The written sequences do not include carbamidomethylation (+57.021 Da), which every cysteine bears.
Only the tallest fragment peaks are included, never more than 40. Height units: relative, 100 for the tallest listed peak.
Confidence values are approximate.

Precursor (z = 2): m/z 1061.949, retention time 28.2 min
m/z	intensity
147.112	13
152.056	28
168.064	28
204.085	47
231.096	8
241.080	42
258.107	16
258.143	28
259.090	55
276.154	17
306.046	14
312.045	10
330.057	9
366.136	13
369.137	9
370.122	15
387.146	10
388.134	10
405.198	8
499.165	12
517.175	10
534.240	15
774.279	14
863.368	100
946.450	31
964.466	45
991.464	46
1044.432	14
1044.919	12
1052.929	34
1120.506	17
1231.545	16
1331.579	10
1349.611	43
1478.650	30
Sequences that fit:
  EEEEQETQEKGSGQEEEK [99%]
PTMs: none
Monoisotopic mass: 2121.8822 Da
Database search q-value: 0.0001
Neutral mass: 2121.883 Da
Residues whose order the peaks leave open: T7-Q8, G11-Q14
Ions assigned:
147.112	13	y(1)
152.056	28	n/a
168.064	28	n/a
204.085	47	n/a
231.096	8	a(2)
241.080	42	b(2)-H2O
258.107	16	int EQ
258.143	28	y(2)-H2O
259.090	55	b(2)
276.154	17	y(2)
306.046	14	n/a
312.045	10	n/a
330.057	9	n/a
366.136	13	n/a
369.137	9	n/a
370.122	15	b(3)-H2O
387.146	10	n/a
388.134	10	b(3)
405.198	8	y(3)
499.165	12	b(4)-H2O
517.175	10	b(4)
534.240	15	y(4)
774.279	14	b(6)
863.368	100	y(8)
946.450	31	n/a
964.466	45	n/a
991.464	46	y(9)
1044.432	14	n/a
1044.919	12	n/a
1052.929	34	precursor-H2O++
1120.506	17	y(10)
1231.545	16	y(11)-NH3
1331.579	10	n/a
1349.611	43	y(12)
1478.650	30	y(13)

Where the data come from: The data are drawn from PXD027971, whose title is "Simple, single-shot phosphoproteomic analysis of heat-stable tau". The study covers Macaca mulatta and Rattus norvegicus. The peptides come from proteins digested with trypsin. Acquisition was done on Q Exactive.